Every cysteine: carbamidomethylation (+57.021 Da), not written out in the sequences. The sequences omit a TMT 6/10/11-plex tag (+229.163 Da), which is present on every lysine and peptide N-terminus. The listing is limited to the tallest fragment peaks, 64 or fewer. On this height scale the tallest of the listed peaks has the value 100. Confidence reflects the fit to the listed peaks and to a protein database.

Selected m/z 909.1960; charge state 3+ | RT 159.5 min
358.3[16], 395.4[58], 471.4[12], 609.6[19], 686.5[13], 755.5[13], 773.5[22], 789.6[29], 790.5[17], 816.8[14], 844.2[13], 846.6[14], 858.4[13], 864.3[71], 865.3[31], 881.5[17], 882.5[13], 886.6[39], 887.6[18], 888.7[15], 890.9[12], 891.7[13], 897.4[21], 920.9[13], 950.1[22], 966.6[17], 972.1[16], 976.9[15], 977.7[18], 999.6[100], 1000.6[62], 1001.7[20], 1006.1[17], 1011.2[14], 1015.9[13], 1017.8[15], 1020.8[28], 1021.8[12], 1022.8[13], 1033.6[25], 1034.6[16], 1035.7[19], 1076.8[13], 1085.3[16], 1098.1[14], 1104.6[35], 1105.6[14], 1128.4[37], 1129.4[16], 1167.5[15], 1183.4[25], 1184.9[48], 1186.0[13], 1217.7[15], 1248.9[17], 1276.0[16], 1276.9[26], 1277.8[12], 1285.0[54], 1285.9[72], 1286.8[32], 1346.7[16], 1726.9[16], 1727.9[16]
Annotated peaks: {"999.6": "b7", "864.3": "y13(2+)", "1000.6": "b7 iso1", "395.4": "y4(2+)", "1184.9": "y19(2+)", "886.6": "b6", "1128.4": "y18(2+)", "1104.6": "y7", "789.6": "y4", "1020.8": "y16(2+)", "1183.4": "b18(2+)", "1033.6": "y6", "773.5": "b5", "609.6": "y8(2+)", "790.5": "y4 iso1", "1727.9": "y13 iso1", "358.3": "b1", "1726.9": "y13", "1346.7": "y9", "1034.6": "y6 iso1", "1217.7": "y8", "1105.6": "y7 iso1", "686.5": "b4", "920.9": "y14(2+)", "471.4": "b2"}
Plausible peptides: {"QLSQSLLPAIVELAEDAKWR": "90%"}
PTMs: only the fixed ones
Formula: C118[13C]8H207N29[15N]2O35
Calculated monoisotopic mass: 2724.5580 Da
Precursor error: +3.0 ppm
Bond coverage: 12 of 19
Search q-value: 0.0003
Observed mass: 2724.566 Da
Stretches of unproven order: S3-Q4, P8-V11, E15-D16, A17-K18, W19-R20

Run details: The study covers Homo sapiens and Bos taurus. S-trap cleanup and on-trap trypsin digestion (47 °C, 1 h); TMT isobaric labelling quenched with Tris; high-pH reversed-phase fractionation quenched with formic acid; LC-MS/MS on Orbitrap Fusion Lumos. Conditions of this sample: material: eye lens; extract: tryptic peptides, high-pH reversed-phase fraction; fraction: 4. Protease: trypsin. Acquisition: CID on Orbitrap Fusion Lumos. Fragments were measured at unit resolution, so match them within 0.5 m/z.